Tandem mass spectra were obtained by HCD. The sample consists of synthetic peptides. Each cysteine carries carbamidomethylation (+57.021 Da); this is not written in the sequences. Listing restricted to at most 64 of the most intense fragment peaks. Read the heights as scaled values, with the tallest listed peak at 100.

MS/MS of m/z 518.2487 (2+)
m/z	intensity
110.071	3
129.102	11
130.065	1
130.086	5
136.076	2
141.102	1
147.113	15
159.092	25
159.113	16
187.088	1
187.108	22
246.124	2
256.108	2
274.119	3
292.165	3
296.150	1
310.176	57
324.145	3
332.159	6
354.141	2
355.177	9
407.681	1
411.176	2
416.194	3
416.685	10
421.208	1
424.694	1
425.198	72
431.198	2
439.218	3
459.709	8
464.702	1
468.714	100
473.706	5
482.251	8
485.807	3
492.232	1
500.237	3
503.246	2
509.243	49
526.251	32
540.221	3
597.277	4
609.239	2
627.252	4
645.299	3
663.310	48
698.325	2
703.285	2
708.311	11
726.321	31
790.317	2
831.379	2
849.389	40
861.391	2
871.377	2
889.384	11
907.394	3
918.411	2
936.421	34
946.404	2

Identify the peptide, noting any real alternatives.
VSWHSEYK (prob. 99%)

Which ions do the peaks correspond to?
- 110.071: imm. H
- 129.102: y1-H2O+
- 130.086: y1-NH3+
- 136.076: imm. Y
- 147.113: y1+
- 159.092: imm. W
- 159.113: a2+
- 187.108: b2+
- 246.124: int SW-CO
- 256.108: int SW-H2O
- 274.119: int SW
- 292.165: y2-H2O+
- 296.150: int WH-CO
- 310.176: y2+
- 324.145: int WH
- 332.159: y5++
- 354.141: int HSE
- 355.177: b3-H2O+
- 411.176: int SWH
- 416.194: y6-H2O++
- 416.685: y6-NH3++
- 421.208: y3-H2O+
- 425.198: y6++
- 439.218: y3+
- 459.709: y7-H2O++
- 468.714: y7++
- 492.232: b4-H2O+
- 509.243: precursor-H2O++
- 526.251: y4+
- 540.221: int WHSE
- 597.277: b5+
- 645.299: y5-H2O+
- 663.310: y5+
- 698.325: a6+
- 708.311: b6-H2O+
- 726.321: b6+
- 831.379: y6-H2O+
- 849.389: y6+
- 861.391: a7+
- 871.377: b7-H2O+
- 889.384: b7+
- 918.411: y7-H2O+
- 936.421: y7+

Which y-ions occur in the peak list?
y1, y2, y3, y4, y5, y6 and y7.

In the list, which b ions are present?
b2, b5, b6 and b7.

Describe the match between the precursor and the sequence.
The theoretical value, m/z 518.2483, yields a relative error of +0.7 ppm.

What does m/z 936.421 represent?
You are looking at y7+ at m/z 936.421, which corresponds to the last 7 residues (SWHSEYK), charge 1+.